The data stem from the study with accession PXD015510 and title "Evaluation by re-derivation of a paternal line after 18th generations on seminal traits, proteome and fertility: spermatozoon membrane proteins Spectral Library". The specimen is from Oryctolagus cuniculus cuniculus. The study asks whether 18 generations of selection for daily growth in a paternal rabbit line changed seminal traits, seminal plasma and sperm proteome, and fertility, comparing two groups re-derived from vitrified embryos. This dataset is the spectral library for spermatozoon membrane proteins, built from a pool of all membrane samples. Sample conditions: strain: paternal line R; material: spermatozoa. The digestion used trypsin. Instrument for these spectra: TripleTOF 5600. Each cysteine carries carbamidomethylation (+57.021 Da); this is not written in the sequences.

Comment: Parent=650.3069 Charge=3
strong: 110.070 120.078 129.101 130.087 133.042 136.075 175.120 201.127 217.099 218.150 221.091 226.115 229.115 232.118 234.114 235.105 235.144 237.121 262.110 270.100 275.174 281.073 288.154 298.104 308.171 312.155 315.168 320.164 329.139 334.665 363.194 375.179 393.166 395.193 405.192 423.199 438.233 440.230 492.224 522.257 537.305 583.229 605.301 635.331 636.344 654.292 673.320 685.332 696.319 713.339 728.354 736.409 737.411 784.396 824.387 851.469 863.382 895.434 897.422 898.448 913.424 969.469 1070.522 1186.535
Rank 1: DGIHCLQCNNSLVYGAK (firm, 99%)
Modified residues: only the fixed ones | Molecular formula: C81H129N25O27S2 | Mass error: +2.9 ppm | Cleavages seen: 10 of 16 | Protein match: Zona pellucida binding protein (ZPBP, G1SK80) | Location: 273-289 | Organism: Oryctolagus cuniculus | Measured neutral mass: 1947.899 Da | Order not shown by the fragments: D1-H4, C8-N9, S11-L12, A16-K17
Matched peaks: 218.150 (y(2)), 275.174 (y(3)), 438.233 (y(4)), 537.305 (y(5)), 737.411 (y(7)), 851.469 (y(8)), 423.199 (b(4)), 583.229 (b(5)), 696.319 (b(6)), 824.387 (b(7)), 129.101 (y(1)-H2O), 130.087 (y(1)-NH3), 201.127 (y(2)-NH3), 405.192 (b(4)-H2O), 308.171 (internal GIH), 315.168 (internal NSL), 320.164 (internal VYG), 110.070 (imm(H)), 133.042 (imm(C(cam))), 136.075 (imm(Y))